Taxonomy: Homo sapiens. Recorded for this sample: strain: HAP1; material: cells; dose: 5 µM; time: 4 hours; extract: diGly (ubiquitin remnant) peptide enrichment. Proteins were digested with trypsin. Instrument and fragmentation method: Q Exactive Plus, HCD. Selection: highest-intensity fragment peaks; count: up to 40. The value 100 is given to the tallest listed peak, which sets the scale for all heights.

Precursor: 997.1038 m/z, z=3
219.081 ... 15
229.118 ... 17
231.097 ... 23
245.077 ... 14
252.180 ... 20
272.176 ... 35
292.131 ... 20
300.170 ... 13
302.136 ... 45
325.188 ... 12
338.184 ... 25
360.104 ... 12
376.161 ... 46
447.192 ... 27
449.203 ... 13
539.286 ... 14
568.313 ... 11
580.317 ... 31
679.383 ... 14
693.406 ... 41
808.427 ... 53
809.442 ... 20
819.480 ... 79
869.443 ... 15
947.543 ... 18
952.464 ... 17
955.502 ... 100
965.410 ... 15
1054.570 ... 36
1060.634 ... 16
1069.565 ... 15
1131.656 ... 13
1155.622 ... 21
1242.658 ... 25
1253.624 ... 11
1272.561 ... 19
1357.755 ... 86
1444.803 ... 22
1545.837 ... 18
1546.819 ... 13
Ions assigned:
y2 338.184
y3 580.317
y4 693.406
y5 808.427
y6 955.502
y7 1054.570
y8 1155.622
y9 1242.658
b2 229.118
b3 376.161
b4 447.192
internal PLN 325.188
internal EDD 360.104
Rank 1: VEM[+15.9949]APLNEEDDEDEDSTVFDIK[+114.0429]YR (prob. 90%)
Calculated monoisotopic mass: 2988.2819 Da | Intensity explained: 42% | Cleavages seen: 11 of 23 | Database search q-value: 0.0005 | From protein: Membrane protein FAM174B (FAM174B, Q3ZCQ3) | Protein positions: 136-159 | Species: Homo sapiens | Measured neutral mass: 2988.290 Da | Order not fixed by the main ion series: V1-E2, P5-D15, Y23-R24